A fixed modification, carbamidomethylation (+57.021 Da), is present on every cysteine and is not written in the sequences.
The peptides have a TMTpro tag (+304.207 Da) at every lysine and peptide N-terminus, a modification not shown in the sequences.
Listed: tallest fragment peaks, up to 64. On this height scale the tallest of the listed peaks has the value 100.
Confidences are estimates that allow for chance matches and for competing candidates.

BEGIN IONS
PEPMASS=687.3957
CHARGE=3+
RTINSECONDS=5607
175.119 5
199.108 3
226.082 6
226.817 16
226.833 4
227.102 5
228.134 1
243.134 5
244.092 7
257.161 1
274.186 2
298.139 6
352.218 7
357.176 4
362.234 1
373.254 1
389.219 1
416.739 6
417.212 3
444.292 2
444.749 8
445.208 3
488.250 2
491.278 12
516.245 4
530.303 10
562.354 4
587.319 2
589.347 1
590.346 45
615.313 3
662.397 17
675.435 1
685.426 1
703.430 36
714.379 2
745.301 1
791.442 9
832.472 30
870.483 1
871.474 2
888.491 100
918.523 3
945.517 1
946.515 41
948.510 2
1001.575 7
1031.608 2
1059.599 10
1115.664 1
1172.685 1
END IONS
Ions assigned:
| m/z | ion |
|---|---|
| 175.119 | y1 |
| 199.108 | internal-PE-CO |
| 226.082 | internal-EN-H2O |
| 227.102 | internal-PE |
| 228.134 | internal-NL |
| 243.134 | internal-LE |
| 244.092 | internal-EN |
| 257.161 | y2-NH3 |
| 274.186 | y2 |
| 298.139 | internal-PEA |
| 357.176 | internal-LEN |
| 362.234 | b1 |
| 373.254 | y3 |
| 389.219 | internal-AFAV |
| 444.292 | y4 |
| 444.749 | y8(2+) |
| 445.208 | internal-PEAF |
| 491.278 | b2 |
| 516.245 | internal-PEAFA |
| 562.354 | a3 |
| 590.346 | b3 |
| 615.313 | internal-PEAFAV |
| 662.397 | y6 |
| 675.435 | a4 |
| 685.426 | b4-H2O |
| 703.430 | b4 |
| 791.442 | y7 |
| 832.472 | b5 |
| 870.483 | y8-H2O |
| 871.474 | y8-NH3 |
| 888.491 | y8 |
| 918.523 | a6 |
| 946.515 | b6 |
| 1001.575 | y9 |
| 1031.608 | a7 |
| 1059.599 | b7 |
| 1172.685 | b8 |
Likeliest peptide: GEVLENLIPEAFAVVR (0.99)
Formula: C88[13C]7H155N21[15N]2O27; Precursor mass error: +0.7 ppm; Intensity explained: 87%; Cleavages seen: 14 of 15; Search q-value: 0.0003; Order taken from the database: A11-F12

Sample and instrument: The peptides come from proteins digested with trypsin. MS used: Orbitrap Fusion Lumos.